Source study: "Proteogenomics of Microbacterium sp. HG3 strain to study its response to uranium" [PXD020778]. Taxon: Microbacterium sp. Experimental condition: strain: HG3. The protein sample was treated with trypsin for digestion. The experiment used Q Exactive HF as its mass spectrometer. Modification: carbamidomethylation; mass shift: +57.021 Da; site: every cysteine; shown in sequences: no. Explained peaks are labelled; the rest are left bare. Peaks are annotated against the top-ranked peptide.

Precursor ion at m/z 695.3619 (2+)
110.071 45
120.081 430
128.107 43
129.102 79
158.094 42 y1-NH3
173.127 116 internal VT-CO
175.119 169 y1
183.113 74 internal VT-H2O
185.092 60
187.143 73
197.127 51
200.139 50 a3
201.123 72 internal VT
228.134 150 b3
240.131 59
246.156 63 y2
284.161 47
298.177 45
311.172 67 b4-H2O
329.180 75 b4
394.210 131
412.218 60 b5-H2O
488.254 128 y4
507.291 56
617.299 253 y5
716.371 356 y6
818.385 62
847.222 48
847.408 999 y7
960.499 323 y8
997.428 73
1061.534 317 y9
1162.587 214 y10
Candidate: AGVTTIMVEQNAR 0.99
PTMs: none
Theoretical neutral mass: 1388.7082 Da
Error: +0.8 ppm
Matched intensity: 73%
Backbone bonds with an ion: 9 of 12
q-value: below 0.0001
Order not shown by the fragments: A1-V3, Q10-N11